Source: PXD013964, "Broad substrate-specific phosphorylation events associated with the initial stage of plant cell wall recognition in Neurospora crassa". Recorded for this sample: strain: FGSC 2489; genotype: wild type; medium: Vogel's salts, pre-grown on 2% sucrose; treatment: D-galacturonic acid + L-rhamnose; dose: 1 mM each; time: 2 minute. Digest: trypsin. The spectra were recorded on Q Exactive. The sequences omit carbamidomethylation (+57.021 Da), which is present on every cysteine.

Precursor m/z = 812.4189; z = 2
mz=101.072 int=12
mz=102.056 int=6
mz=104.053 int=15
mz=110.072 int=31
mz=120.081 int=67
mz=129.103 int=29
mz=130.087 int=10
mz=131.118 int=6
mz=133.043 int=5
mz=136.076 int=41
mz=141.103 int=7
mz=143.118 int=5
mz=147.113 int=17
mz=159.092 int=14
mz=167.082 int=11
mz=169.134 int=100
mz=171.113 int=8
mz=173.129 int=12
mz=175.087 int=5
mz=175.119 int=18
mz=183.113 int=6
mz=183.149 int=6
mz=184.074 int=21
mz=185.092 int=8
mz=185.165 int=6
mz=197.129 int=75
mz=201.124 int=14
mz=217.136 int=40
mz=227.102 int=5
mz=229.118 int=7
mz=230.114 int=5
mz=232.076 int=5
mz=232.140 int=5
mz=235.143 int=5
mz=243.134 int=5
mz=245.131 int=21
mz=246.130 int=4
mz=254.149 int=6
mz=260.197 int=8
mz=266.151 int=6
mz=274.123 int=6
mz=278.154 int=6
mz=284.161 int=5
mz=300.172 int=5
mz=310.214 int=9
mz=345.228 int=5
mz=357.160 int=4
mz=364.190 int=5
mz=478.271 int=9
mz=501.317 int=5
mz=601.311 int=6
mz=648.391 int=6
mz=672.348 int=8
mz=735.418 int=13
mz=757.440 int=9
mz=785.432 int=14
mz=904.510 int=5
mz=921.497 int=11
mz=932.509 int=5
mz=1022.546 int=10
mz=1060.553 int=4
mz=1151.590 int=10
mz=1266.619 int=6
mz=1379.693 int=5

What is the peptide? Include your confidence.
1) IMLDETWSFGVLGR, 90%

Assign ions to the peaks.
imm(F): 120.081
a2: 217.136
b2: 245.131
y1: 175.119
imm(M): 104.053
imm(W): 159.092
y7: 735.418
y8: 921.497
y9: 1022.546
y10: 1151.590
imm(E): 102.056
y11: 1266.619
y6: 648.391
y2: 232.140
y5: 501.317
y12: 1379.693
y3: 345.228

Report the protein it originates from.
serine C-palmitoyltransferase (NCU06870, Q7S0A8), residues 293 to 306.